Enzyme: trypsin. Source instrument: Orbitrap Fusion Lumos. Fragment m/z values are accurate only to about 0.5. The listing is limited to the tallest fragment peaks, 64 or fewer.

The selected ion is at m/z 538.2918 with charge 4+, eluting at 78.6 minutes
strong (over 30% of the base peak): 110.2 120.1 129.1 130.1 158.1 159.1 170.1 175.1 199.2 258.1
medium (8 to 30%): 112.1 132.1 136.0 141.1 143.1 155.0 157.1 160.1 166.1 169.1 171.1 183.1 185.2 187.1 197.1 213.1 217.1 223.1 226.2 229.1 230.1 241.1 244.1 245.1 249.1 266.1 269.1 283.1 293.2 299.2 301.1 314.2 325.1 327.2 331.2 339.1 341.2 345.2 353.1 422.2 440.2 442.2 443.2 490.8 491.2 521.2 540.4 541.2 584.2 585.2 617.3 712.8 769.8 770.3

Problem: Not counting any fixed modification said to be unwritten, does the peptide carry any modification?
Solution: Negative.

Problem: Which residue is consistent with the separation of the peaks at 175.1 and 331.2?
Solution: The distance between the peaks is 156.1, which fits the residue mass of arginine (R), 156.1.

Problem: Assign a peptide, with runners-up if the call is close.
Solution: WALLKDEQSVHQIAAERR (firm)

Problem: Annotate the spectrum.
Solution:
m/z 175.1: y_1+
m/z 331.2: y_2+
m/z 540.4: y_9++
m/z 769.8: y_13++
m/z 258.1: b_2+
m/z 230.1: a_2+
m/z 110.2: H immonium
m/z 159.1: W immonium

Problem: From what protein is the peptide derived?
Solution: Quercetin 2,3-dioxygenase (yhhW, P58116), residues 165 to 182.

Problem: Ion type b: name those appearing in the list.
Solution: b2.